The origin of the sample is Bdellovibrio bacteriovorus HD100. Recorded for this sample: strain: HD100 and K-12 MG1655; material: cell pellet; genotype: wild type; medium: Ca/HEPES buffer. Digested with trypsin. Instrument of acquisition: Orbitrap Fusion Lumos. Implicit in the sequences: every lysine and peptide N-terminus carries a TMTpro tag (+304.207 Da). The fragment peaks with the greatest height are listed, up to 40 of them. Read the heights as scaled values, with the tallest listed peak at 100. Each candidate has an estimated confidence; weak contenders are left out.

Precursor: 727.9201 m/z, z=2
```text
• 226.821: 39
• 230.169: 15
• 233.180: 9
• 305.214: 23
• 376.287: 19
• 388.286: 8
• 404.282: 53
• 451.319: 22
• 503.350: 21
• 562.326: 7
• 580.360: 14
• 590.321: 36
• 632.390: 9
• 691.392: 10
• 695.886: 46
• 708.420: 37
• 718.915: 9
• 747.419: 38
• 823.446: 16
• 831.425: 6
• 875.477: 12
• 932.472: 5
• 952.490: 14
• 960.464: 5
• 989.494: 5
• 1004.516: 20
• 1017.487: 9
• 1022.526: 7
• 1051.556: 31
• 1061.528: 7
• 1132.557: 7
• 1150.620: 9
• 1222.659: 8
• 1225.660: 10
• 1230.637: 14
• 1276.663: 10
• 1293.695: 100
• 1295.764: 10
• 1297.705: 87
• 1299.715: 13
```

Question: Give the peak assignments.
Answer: 451.32: y_1, 580.36: y_2, 708.42: y_3, 823.45: y_4, 952.49: y_5, 1051.56: y_6, 404.28: b_1, 503.35: b_2, 632.39: b_3, 747.42: b_4, 875.48: b_5, 1004.52: b_6, 691.39: y_3-NH3, 376.29: a_1, 718.92: precursor-H2O^2, 305.21: cleaved tag

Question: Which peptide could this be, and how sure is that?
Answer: VVEDQEK (confident)

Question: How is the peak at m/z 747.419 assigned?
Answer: m/z 747.419 corresponds to b_4, i.e. the first 4 residues (VVED), charge 1+.

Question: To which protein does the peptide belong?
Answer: Uncharacterized protein (Bd2110, Q6MLA5), residues 310 to 316.